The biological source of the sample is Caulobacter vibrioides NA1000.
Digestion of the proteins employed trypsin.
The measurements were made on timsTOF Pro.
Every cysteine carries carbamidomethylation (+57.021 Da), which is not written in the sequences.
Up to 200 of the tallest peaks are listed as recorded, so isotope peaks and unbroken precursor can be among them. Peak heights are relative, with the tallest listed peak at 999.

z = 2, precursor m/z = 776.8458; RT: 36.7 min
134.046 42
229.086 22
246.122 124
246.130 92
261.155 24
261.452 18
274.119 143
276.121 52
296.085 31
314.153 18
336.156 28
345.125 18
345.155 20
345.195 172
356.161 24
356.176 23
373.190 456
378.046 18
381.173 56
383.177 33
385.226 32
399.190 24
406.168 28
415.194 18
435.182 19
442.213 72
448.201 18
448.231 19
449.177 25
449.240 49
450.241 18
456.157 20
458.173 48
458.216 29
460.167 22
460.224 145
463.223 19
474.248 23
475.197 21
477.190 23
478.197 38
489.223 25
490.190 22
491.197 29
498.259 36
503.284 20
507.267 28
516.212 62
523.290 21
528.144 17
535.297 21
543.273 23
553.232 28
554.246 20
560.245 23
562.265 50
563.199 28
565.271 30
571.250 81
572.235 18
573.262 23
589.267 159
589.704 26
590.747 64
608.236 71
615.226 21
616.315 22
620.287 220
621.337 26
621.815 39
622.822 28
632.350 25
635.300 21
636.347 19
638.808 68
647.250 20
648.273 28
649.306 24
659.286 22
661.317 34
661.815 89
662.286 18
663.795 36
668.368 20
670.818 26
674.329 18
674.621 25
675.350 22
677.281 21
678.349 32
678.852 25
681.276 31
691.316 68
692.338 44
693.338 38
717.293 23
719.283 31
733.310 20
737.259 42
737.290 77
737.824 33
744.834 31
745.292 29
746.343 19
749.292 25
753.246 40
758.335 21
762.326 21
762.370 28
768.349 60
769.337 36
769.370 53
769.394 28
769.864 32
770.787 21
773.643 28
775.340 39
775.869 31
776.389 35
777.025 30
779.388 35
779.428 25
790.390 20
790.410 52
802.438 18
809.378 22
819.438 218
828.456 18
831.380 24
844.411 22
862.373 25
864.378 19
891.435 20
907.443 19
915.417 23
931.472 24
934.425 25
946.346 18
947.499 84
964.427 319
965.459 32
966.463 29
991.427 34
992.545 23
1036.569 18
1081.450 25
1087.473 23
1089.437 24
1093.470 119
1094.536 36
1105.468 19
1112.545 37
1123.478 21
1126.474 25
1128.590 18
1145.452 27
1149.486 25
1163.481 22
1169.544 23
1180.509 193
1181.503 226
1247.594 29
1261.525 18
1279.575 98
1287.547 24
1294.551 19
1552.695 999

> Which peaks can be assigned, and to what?
1552.695 = precursor | 373.190 = b3 | 964.427 = y8 | 1181.503 = y10 iso1 | 620.287 = y5 | 1180.509 = y10 | 345.195 = a3 | 589.267 = b5 | 460.224 = b4 | 274.119 = b2 | 1093.470 = y9 | 1279.575 = y11 | 246.130 = a2 | 571.250 = b5-H2O | 442.213 = b4-H2O | 691.316 = y6 | 590.747 = y10^2 | 768.349 = precursor-NH3^2 | 381.173 = y7-NH3^2 | 862.373 = b7 | 915.417 = b8-H2O | 1087.473 = b10-H2O | 490.190 = int SEWS | 1163.481 = y10-NH3 | 345.155 = int WSA | 1105.468 = b10 | 448.231 = y3

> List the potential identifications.
CLVSEWSAGDCLR
Confidence: secure, 99%

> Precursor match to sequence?
The m/z should be 776.8478 in theory, so the error is -2.5 ppm.

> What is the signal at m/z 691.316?
m/z 691.316 is assigned as y6, that is, the last 6 residues (AGDCLR), charge 1+.

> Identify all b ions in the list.
b2, b3, b4, b5, b7 and b10.

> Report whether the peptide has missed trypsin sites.
No.